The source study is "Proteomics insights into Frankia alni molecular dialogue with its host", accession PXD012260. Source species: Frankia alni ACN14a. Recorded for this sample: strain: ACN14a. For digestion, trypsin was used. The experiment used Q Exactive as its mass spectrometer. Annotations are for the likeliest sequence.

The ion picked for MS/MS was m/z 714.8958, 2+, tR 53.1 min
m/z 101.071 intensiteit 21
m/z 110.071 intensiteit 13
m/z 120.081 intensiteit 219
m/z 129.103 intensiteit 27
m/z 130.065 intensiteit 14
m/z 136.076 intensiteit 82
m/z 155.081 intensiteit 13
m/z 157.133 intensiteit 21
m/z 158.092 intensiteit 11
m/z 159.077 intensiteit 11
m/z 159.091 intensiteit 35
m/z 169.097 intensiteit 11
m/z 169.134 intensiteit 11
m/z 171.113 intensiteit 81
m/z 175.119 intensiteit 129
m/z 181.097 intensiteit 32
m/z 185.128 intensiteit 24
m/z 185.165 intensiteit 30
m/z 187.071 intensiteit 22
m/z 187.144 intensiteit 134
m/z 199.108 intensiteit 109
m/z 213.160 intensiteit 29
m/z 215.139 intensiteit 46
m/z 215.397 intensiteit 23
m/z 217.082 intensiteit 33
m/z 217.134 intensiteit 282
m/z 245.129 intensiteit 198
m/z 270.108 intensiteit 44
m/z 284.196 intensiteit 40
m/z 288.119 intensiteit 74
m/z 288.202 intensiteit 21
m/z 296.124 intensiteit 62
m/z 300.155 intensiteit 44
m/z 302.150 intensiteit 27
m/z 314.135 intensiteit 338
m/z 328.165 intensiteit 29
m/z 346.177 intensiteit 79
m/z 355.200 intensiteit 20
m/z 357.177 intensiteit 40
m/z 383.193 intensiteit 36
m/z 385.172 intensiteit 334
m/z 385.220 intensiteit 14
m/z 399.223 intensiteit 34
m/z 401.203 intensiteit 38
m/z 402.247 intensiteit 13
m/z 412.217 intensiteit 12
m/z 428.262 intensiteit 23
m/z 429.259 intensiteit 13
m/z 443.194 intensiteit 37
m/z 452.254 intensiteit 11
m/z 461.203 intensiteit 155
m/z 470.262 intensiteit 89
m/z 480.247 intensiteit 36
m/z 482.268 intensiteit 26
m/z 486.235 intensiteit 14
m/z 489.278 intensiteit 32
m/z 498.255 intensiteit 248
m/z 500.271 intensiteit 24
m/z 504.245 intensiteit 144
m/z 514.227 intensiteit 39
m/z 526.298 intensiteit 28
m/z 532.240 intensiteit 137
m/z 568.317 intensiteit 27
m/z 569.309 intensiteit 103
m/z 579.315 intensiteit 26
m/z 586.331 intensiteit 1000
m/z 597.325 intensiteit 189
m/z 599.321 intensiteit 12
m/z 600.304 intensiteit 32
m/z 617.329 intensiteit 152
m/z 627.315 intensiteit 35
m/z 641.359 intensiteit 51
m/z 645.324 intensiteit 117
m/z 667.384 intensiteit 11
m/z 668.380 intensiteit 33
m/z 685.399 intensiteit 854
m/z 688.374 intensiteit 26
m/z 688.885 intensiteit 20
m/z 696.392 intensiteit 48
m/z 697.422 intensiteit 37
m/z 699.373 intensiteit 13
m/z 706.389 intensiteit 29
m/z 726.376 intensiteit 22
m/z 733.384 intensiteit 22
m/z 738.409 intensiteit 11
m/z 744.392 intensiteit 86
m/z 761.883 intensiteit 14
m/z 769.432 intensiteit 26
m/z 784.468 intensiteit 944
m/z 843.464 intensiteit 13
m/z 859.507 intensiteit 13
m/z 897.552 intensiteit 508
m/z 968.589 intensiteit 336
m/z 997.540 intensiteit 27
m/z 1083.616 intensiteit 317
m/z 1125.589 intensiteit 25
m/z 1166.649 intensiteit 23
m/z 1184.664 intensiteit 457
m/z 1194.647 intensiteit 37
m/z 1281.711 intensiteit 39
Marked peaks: {"y6+": 586.33, "y8+": 784.47, "y7+": 685.40, "y9+": 897.55, "y12+": 1184.66, "int PTD": 314.14, "y10+": 968.59, "int PTDA": 385.17, "y11+": 1083.62, "a2+": 217.13, "int PTDAL": 498.26, "immonium F": 120.08, "b2+": 245.13, "int PTDALV": 597.33, "b4+": 461.20, "a6+": 617.33, "a5+": 504.25, "b5+": 532.24, "y1+": 175.12, "b6+": 645.32, "int PT": 199.11, "y6-NH3+": 569.31, "b7+": 744.39, "int GL": 171.11, "b3+": 346.18, "int TDA": 288.12, "int PTD-H2O": 296.12, "y13++": 641.36, "int DAL": 300.16, "int TDA-H2O": 270.11, "int ALV": 284.20, "y13+": 1281.71, "b5-H2O+": 514.23, "int TDAL": 401.20, "b4-H2O+": 443.19, "b6-H2O+": 627.32, "int DALV": 399.22, "int TD": 217.08, "y5+": 489.28, "int PT-H2O": 181.10, "int LV-CO": 185.17, "parent-NH3++": 706.39, "int LV": 213.16, "b3-H2O+": 328.17, "y6-H2O+": 568.32, "int AL": 185.13, "y12-H2O+": 1166.65, "b7-H2O+": 726.38, "int DA": 187.07, "int AL-CO": 157.13, "y2+": 288.20, "y4-NH3+": 385.22, "y4+": 402.25, "b8+": 843.46, "int PSGGL": 412.22, "y1-NH3+": 158.09, "y7-H2O+": 667.38, "int DA-CO": 159.08}
Possible sequences:
* FPTDALVVPSGGLR (confident)
Modifications: none; Theoretical neutral mass: 1427.7773 Da; Explained intensity: 87%; Bonds covered: 12 of 13; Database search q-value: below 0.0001; Species: Frankia alni